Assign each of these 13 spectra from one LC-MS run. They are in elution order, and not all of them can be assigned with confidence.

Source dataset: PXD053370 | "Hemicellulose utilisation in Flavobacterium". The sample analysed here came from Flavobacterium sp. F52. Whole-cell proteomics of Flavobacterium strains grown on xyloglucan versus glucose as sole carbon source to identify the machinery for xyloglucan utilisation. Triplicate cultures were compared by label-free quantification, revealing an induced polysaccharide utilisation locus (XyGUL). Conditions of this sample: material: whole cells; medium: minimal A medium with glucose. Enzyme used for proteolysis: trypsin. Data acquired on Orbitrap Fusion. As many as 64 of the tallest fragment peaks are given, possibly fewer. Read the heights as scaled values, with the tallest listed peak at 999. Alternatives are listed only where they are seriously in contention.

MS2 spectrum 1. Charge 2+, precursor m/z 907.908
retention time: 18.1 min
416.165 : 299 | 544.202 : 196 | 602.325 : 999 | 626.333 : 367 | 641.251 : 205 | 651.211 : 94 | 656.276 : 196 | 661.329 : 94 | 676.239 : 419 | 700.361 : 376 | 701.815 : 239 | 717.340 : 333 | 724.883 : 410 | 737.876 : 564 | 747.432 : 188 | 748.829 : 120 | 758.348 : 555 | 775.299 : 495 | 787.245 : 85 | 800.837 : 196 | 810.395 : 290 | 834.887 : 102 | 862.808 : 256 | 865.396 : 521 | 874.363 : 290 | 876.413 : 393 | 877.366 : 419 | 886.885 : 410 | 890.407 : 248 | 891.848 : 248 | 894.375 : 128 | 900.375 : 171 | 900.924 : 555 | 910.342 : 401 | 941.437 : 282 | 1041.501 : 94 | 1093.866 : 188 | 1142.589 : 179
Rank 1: YHDEMVVSHDANEIR
Confidence: fairly high
Interpreted peaks: y5 at 602.325; y6 +D at 717.340; y8 +SH at 941.437; b5 at 676.239; b6 +V at 775.299; b7 +V at 874.363; y13-H2O++ at 748.829

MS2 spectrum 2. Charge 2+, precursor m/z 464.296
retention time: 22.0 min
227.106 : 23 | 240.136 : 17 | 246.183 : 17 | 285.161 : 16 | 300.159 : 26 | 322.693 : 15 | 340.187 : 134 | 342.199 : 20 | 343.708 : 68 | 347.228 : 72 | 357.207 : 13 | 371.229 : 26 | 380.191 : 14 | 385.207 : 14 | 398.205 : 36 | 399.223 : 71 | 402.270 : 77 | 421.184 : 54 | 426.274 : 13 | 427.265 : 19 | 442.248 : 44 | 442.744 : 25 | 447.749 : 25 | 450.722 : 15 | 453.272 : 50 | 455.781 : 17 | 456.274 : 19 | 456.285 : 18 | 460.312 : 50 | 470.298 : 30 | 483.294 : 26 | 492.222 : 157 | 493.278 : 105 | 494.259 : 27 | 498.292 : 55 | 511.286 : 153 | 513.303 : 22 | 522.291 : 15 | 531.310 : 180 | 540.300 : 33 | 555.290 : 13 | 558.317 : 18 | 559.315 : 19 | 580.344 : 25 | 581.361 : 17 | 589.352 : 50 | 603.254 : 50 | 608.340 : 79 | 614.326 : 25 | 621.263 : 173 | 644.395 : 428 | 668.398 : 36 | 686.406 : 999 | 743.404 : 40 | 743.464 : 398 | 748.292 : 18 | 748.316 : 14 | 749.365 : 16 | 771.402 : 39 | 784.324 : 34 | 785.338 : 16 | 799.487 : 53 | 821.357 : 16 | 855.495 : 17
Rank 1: KIPEILSK
Confidence: high
Interpreted peaks: y3 +LSK at 347.228; y4 +I at 460.312; y5 +E at 589.352; y6 +P at 686.406; y6++ at 343.708; y7 +I at 799.487; b5 at 581.361; y6-H2O at 668.398; precursor-NH3++ at 455.781; internal IPE at 340.187; internal IPEI at 453.272; internal PEILS at 540.300; precursor-NH3++ isotope at 456.285

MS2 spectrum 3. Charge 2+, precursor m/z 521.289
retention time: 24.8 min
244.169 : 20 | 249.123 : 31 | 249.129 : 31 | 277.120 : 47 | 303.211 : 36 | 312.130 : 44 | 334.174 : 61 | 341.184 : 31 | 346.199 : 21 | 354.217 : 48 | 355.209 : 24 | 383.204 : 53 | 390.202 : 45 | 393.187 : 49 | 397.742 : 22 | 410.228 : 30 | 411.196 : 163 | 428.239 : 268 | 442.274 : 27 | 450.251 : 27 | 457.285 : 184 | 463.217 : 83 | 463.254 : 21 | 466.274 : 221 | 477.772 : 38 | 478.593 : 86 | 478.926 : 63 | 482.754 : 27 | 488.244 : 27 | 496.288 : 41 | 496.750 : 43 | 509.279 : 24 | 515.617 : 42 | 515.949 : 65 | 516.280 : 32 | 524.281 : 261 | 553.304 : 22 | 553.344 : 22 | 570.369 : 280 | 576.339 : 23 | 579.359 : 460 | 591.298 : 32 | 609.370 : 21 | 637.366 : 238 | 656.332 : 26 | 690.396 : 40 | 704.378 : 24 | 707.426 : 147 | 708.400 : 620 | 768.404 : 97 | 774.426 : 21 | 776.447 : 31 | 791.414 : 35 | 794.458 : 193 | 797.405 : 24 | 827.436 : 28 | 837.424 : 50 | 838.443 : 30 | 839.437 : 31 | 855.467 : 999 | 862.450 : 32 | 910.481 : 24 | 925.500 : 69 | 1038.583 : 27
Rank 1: SVFEIYKR
Confidence: high
Interpreted peaks: y2 +KR at 303.211; y3 +Y at 466.274; y4 +I at 579.359; y5 +E at 708.400; y6 +F at 855.467; y6++ at 428.239; y7++ +V at 477.772; b3 +SVF at 334.174; b4 +E at 463.217; y5-H2O at 690.396; y6-NH3 at 838.443; internal FEI at 390.202

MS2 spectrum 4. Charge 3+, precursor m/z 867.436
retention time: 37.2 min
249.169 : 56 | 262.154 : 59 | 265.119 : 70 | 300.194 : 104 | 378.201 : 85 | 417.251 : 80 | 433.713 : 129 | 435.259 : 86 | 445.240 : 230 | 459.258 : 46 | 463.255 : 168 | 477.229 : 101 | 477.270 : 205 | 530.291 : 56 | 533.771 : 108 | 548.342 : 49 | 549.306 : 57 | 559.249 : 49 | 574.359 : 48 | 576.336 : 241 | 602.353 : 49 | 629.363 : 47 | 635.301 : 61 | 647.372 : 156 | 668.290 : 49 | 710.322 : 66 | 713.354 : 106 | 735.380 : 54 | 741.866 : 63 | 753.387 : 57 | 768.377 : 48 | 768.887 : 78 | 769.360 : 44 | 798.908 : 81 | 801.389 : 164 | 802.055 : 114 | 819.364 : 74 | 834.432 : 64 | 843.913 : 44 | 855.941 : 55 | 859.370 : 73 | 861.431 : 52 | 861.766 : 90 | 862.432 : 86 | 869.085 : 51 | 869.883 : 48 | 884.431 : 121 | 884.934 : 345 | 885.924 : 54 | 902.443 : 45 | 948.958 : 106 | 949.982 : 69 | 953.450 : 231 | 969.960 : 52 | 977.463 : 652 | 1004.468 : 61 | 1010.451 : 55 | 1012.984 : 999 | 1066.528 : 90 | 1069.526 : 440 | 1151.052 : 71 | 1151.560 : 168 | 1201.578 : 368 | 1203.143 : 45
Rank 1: VVTYIAGEGDISTDLLSPGNQAHSR
Confidence: high
Interpreted peaks: y2 +SR at 262.154; y7 at 769.360; y8++ +P at 433.713; y9 +S at 953.450; y9++ at 477.229; y10 +L at 1066.528; y10++ at 533.771; y14++ at 741.866; y17++ +GDI at 884.431; y18++ +E at 948.958; y19++ +G at 977.463; y20++ +A at 1012.984; y21++ +I at 1069.526; y22++ +Y at 1151.052; y23++ +T at 1201.578; y23+++ at 801.389; b3 +VVT at 300.194; b4 +Y at 463.255; b5 +I at 576.336; b6 +A at 647.372; y20-NH3++ at 1004.468; b4-H2O at 445.240; b6-H2O at 629.363; a4 at 435.259; a5 at 548.342; precursor-H2O+++ at 861.431; precursor-NH3+++ at 861.766; internal TY at 265.119; internal TYI at 378.201; internal VTYI at 477.270; y22++ isotope at 1151.560

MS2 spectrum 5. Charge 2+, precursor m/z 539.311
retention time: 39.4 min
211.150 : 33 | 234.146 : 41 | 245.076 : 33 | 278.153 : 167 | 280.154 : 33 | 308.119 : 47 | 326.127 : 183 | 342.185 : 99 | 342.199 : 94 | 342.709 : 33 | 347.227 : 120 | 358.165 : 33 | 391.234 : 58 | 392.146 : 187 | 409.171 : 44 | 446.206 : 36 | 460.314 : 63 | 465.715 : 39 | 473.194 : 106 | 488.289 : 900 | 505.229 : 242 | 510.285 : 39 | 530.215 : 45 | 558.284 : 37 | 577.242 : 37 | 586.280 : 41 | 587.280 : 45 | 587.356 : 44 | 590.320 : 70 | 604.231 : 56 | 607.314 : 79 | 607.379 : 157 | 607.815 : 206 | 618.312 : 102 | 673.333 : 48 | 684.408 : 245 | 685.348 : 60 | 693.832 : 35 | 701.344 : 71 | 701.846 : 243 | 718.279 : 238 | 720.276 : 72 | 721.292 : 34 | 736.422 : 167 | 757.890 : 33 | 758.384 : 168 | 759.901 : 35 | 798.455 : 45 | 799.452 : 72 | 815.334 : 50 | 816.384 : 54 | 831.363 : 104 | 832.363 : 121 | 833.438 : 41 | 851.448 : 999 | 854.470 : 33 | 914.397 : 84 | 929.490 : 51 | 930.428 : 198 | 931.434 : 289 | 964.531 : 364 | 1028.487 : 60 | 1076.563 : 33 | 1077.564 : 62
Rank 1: LLDEFILSK
Confidence: high
Interpreted peaks: y2 +SK at 234.146; y3 +L at 347.227; y4 +I at 460.314; y5 +F at 607.379; y6 +E at 736.422; y7 +D at 851.448; y8 +L at 964.531; b3 +LLD at 342.199; b5 +EF at 618.312; y7-H2O at 833.438; a5 at 590.320; internal DEF at 392.146; internal LDEF at 505.229
Further peaks fit a co-eluting peptide: VIGMHFMNPVPIMK, 3+, precursor 538.61. Ions: y2 at 278.153; y3 at 391.234; y4 at 488.289; y5 at 587.356; y6 at 684.408; b6 at 685.348; y7 at 798.455; b7 at 816.384; y8 at 929.490; b8 at 930.428; y9 at 1076.563

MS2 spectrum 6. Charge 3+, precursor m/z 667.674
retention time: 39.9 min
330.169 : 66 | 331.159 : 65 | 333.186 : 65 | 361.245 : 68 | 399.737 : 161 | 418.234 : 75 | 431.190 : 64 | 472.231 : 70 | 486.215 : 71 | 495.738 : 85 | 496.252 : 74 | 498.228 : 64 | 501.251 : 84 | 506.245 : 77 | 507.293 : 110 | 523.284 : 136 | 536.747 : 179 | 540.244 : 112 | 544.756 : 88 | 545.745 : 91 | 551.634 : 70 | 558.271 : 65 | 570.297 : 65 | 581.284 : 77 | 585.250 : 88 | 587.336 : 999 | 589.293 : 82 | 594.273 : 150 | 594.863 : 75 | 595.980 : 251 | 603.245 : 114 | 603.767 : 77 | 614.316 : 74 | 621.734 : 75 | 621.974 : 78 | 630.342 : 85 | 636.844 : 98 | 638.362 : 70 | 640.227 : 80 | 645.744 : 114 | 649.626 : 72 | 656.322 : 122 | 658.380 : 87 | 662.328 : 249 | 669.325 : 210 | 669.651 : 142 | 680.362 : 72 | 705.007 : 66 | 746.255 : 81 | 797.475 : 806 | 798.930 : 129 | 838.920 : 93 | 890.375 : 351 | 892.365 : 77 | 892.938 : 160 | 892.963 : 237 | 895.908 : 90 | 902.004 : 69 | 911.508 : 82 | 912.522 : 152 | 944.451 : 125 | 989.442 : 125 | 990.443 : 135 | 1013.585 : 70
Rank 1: GSGAHGFFEVTNPIPELTK
Confidence: fairly high
Interpreted peaks: y3 +LTK at 361.245; y5 +PE at 587.336; y7 +PI at 797.475; y8 +N at 911.508; b9 at 890.375; b10 +V at 989.442; b11++ +T at 545.745; b10-H2O++ at 486.215; b11-H2O++ at 536.747; b10 isotope at 990.443

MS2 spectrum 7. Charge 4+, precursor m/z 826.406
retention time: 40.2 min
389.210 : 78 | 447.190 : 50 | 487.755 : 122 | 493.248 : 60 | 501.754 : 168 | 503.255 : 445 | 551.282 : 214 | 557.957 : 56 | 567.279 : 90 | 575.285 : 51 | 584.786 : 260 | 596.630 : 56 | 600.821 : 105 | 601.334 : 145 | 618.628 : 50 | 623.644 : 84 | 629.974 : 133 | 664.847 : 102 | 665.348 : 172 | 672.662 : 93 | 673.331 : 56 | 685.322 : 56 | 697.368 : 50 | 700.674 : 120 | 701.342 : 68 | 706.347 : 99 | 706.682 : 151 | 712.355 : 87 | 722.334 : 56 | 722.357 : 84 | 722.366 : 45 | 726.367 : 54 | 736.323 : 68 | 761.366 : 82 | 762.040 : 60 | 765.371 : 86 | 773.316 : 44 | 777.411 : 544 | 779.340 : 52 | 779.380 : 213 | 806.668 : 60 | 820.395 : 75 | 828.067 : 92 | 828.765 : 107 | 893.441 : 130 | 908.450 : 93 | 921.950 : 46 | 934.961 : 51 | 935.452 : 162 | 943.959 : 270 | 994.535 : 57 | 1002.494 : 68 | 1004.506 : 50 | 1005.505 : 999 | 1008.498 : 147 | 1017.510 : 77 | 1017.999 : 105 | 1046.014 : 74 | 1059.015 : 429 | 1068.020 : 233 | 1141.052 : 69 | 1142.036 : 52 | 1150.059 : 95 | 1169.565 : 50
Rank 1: EILHHTDGVVVQDNLDTFTYPMPLYAEGK
Confidence: high
Interpreted peaks: y5 at 567.279; y7 +PL at 777.411; y7++ at 389.210; y8 +M at 908.450; y9 +P at 1005.505; y9++ at 503.255; y10++ +Y at 584.786; b9 at 1002.494; b9++ at 501.754; b10++ +V at 551.282; b11++ +V at 600.821; b12++ +Q at 664.847; b13++ +D at 722.366; b14++ +N at 779.380; b16++ +LD at 893.441; b17++ +T at 943.959; b18++ +F at 1017.510; b19++ +T at 1068.020; b19+++ at 712.355; y20-H2O++ at 1142.036; b17-H2O++ at 934.961; b17-NH3++ at 935.452; b18-H2O++ at 1008.498; b19-H2O++ at 1059.015; b20-NH3++ at 1141.052; internal PMPLYA at 673.331

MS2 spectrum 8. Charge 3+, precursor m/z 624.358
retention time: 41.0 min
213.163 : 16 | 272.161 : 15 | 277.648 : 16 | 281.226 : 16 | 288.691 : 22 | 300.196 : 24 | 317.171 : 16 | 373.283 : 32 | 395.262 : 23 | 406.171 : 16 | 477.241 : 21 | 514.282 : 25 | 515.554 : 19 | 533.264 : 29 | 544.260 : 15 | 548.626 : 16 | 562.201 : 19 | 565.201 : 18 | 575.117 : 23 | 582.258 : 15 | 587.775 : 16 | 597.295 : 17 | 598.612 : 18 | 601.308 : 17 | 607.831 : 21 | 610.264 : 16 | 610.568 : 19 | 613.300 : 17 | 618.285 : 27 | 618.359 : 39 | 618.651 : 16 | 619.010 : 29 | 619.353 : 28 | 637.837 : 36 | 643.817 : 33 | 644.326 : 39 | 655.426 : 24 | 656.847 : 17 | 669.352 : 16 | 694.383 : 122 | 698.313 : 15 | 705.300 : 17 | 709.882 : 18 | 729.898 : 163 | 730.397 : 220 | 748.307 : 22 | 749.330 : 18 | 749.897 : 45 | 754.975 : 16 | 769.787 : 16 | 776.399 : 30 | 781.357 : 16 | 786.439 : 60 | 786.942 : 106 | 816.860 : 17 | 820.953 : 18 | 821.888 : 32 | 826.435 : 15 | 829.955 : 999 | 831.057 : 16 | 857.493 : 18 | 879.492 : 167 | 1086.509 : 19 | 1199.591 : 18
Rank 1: LVSLALEERNPFEIIK
Confidence: fairly high
Interpreted peaks: y3 +IIK at 373.283; y10++ at 637.837; y11++ +L at 694.383; y12++ +A at 729.898; y13++ +L at 786.439; y14++ +S at 829.955; y15++ +V at 879.492; b2 +LV at 213.163; b3 +S at 300.196; b13++ at 749.897; y14-H2O++ at 820.953; b4-H2O at 395.262; precursor-H2O+++ at 618.359; internal SLA at 272.161; y12++ isotope at 730.397; y13++ isotope at 786.942

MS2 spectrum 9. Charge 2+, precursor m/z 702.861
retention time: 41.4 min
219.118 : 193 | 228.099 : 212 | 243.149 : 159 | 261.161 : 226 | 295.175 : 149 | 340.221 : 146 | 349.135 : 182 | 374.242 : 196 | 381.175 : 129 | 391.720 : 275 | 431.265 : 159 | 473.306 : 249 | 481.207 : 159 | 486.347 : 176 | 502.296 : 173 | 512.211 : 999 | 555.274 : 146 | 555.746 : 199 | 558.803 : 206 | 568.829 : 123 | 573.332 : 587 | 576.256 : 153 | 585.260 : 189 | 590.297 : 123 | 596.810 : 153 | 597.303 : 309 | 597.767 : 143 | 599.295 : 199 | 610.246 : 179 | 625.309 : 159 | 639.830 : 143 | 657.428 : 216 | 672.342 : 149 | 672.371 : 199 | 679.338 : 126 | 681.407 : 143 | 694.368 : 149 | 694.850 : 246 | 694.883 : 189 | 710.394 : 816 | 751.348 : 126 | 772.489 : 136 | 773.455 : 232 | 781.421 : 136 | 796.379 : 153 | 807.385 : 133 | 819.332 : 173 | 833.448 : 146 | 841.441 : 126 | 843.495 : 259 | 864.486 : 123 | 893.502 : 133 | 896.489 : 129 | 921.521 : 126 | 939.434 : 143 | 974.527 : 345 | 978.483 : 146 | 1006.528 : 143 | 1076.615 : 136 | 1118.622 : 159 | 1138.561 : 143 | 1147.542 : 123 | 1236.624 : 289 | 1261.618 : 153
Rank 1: GIMEMADAIVINK
Confidence: fairly high
Interpreted peaks: y3 +INK at 374.242; y4 +V at 473.306; y6 +AI at 657.428; y8 +AD at 843.495; y9 +M at 974.527; b8 at 819.332

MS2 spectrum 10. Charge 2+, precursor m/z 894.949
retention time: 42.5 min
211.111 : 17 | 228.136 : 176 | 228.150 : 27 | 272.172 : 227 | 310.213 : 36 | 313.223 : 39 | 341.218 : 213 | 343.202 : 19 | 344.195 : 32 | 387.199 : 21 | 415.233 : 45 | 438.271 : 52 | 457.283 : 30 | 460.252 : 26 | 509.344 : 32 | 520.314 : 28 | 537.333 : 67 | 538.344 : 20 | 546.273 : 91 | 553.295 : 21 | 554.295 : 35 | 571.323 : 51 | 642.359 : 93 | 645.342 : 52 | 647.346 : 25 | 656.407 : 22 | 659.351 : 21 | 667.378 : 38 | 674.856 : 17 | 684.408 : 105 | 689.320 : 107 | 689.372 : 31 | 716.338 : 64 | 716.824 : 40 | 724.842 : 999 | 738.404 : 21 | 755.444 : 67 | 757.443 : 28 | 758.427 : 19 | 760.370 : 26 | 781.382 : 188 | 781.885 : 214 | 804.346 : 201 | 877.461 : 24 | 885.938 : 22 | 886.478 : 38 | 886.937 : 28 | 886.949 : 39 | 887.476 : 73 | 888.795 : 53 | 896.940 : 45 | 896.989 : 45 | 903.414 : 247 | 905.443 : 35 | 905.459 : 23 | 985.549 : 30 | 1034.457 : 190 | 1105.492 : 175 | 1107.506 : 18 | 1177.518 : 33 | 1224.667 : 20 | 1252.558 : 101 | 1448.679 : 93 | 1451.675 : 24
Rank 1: LNIPVFAMVDTNSDPR
Confidence: high
Interpreted peaks: y2 +PR at 272.172; y3 +D at 387.199; y6 +TNS at 689.320; y7 +D at 804.346; y8 +V at 903.414; y9 +M at 1034.457; y10 +A at 1105.492; y11 +F at 1252.558; y13 +PV at 1448.679; y13++ at 724.842; y14++ +I at 781.382; b2 +LN at 228.136; b3 +I at 341.218; b4 +P at 438.271; b5 +V at 537.333; b6 +F at 684.408; b7 +A at 755.444; b8 +M at 886.478; b9 +V at 985.549; y13-NH3++ at 716.338; b5-NH3 at 520.314; b6-NH3 at 667.378; a3 at 313.223; a5 at 509.344; precursor-H2O++ at 885.938; internal IPV at 310.213; internal PVF at 344.195; internal PVFA at 415.233; internal IPVF at 457.283; internal PVFAM at 546.273; internal PVFAMV at 645.342; y14++ isotope at 781.885

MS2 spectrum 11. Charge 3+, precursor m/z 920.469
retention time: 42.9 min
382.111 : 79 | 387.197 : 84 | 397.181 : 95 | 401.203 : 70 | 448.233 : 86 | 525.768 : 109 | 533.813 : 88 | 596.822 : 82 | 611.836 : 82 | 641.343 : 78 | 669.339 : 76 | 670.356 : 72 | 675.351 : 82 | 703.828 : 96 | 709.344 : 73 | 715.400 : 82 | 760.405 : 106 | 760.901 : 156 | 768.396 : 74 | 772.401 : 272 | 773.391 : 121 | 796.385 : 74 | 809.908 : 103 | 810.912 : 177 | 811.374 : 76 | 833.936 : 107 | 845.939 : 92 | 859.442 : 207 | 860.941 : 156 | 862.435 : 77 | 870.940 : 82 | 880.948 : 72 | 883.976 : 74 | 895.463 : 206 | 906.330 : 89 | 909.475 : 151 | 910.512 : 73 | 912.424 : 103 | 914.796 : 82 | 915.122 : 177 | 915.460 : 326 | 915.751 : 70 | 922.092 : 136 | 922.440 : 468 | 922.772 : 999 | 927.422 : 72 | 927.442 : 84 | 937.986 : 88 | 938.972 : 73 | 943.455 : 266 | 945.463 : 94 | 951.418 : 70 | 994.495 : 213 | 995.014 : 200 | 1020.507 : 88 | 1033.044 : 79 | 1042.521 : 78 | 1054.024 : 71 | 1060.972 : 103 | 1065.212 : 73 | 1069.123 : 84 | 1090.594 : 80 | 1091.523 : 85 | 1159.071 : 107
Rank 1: MKFTAEQIAGILEGEVVGNPNAEVSR
Confidence: low
Interpreted peaks: y6 at 675.351; y7 +P at 772.401; y9 +GN at 943.455; y10 +V at 1042.521; b9 at 1020.507; b15++ at 809.908; b16++ +V at 859.442; b19++ +VGN at 994.495; precursor-NH3+++ at 914.796; precursor-NH3+++ isotope at 915.122; precursor-NH3+++ 2nd isotope at 915.460

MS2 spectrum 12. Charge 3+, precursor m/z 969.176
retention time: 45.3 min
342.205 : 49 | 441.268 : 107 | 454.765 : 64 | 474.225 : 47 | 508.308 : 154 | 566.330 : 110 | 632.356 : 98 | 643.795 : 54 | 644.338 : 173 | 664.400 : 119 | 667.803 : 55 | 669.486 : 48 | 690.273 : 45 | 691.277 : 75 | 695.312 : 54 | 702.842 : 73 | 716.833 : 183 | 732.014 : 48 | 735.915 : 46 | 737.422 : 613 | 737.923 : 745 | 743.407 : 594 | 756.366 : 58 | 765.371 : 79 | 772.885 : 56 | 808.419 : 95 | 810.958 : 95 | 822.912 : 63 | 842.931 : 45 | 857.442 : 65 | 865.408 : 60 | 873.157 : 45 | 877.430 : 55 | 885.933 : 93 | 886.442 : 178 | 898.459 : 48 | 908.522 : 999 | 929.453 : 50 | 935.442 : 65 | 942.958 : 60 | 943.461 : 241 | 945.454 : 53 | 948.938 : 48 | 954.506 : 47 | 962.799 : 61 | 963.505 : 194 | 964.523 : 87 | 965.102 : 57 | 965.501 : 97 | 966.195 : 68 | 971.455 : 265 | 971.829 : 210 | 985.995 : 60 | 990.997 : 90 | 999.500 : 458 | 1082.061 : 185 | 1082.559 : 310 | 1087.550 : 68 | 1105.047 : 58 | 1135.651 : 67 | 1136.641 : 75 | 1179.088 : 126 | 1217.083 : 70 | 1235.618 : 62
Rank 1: KSWLEVPENSDFPIQNIPFGVFLTK
Confidence: fairly high
Interpreted peaks: y4 at 508.308; y6 +GV at 664.400; y8 +PF at 908.522; y8++ at 454.765; y10 +NI at 1135.651; y11++ +Q at 632.356; y13++ +PI at 737.422; y14++ +F at 810.958; y19++ at 1082.061; b5 at 644.338; b6 +V at 743.407; b12++ at 716.833; b13++ +P at 765.371; b15++ +IQ at 885.933; b16++ +N at 942.958; b17++ +I at 999.500; b13-H2O++ at 756.366; b15-NH3++ at 877.430; precursor-NH3+++ at 963.505; internal PIQNI at 566.330; internal PENSDF at 690.273; y13++ isotope at 737.923; b15++ isotope at 886.442; y19++ isotope at 1082.559

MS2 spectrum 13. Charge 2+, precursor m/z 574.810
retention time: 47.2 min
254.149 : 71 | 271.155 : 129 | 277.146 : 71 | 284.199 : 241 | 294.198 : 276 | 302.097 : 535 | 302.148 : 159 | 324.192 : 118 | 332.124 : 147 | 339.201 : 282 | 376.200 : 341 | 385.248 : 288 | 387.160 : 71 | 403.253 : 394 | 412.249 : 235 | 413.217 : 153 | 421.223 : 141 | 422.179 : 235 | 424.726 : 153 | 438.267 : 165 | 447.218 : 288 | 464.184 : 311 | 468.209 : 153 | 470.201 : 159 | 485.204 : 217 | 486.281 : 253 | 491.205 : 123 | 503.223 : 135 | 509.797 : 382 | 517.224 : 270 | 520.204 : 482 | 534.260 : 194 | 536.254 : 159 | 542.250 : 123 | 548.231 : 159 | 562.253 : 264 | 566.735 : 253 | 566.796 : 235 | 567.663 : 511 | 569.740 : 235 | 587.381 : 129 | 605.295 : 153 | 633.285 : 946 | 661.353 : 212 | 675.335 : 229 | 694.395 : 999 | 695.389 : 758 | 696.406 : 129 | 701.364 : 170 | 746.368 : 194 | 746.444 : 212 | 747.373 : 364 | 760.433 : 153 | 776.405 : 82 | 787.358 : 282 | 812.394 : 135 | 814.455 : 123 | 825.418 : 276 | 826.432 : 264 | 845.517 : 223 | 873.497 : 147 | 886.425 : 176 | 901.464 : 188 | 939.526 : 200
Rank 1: ADDFLAIVTAL
Confidence: low
Other candidates: ADDFLAIVTAI - low
These differ only by I and L, which have the same mass.
Interpreted peaks for the leading candidate: y4 at 403.253; b3 +ADD at 302.097; b5 +FL at 562.253; b6 +A at 633.285; b7 +I at 746.368; a6 at 605.295